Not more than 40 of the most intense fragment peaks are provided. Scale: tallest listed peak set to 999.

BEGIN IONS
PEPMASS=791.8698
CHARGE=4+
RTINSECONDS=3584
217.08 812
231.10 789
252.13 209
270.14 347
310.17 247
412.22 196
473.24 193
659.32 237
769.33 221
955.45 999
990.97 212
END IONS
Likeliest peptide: TEPATAAENNNAAPTNSFFEKDGKWYYK
Match confidence: tentative, 60%
Observed mass: 3163.450 Da
Interpreted peaks:
mz,ion
231.10,b2
252.13,int. PAT-H2O
270.14,int. PAT
310.17,y2
473.24,y3
659.32,y4
955.45,y15++
990.97,y16++

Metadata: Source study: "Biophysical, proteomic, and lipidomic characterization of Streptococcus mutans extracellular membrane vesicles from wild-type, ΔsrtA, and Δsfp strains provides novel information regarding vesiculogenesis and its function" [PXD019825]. organism=Streptococcus mutans serotype C. Conditions of this sample: material: cytoplasmic membrane; medium: Terleckyj defined medium; genotype: sfp deletion. Digested with trypsin. MS/MS acquired on Q Exactive HF.